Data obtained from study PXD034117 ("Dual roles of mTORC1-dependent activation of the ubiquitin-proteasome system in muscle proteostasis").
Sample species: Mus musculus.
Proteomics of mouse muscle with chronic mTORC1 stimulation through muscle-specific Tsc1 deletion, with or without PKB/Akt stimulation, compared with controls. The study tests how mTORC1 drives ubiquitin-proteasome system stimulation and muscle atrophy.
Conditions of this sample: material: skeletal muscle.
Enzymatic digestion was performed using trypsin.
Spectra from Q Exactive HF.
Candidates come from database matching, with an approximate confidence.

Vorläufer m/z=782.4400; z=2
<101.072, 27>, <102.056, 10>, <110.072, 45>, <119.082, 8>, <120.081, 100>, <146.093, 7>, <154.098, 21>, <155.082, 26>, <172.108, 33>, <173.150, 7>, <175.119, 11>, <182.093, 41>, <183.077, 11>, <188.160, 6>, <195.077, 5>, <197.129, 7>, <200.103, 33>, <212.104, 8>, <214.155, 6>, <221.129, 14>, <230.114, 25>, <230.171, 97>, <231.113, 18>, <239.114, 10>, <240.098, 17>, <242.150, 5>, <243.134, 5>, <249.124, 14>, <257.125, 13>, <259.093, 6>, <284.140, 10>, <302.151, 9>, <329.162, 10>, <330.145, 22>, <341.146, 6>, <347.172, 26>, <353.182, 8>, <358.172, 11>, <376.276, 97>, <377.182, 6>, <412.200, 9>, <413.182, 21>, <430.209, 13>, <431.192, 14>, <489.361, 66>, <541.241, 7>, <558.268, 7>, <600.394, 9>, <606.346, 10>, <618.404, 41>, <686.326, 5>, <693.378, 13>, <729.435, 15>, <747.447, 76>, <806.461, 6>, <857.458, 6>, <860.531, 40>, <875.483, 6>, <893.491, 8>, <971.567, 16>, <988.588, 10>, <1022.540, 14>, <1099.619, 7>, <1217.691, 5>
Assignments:
376.28	y1 +K(tmt)
489.36	y2 +L
618.40	y3 +E
747.45	y4 +E
860.53	y5 +I
988.59	y6 +Q
1217.69	y8 +TQ
200.10	b2 +QA
347.17	b3 +F
600.39	y3-H2O
729.44	y4-H2O
971.57	y6-NH3
1099.62	y7-NH3
182.09	b2-H2O
183.08	b2-NH3
329.16	b3-H2O
330.15	b3-NH3
430.21	b4-H2O
431.19	b4-NH3
558.27	b5-H2O
686.33	b6-H2O
101.07	a1
172.11	a2
212.10	int. TQ-H2O
214.16	int. QI-CO
221.13	int. FT-CO
230.11	int. TQ
231.11	int. FT-H2O
242.15	int. QI
243.13	int. IE
249.12	int. FT
257.13	int. QQ
259.09	int. EE
358.17	int. TQQ
377.18	int. FTQ
102.06	Imm-E
120.08	Imm-F
230.17	intact tag
Leading candidate: QAFTQQIEELK(tmt) 99%
Modifications: a TMT 6/10/11-plex tag on K11; Neutral mass: 1562.865 Da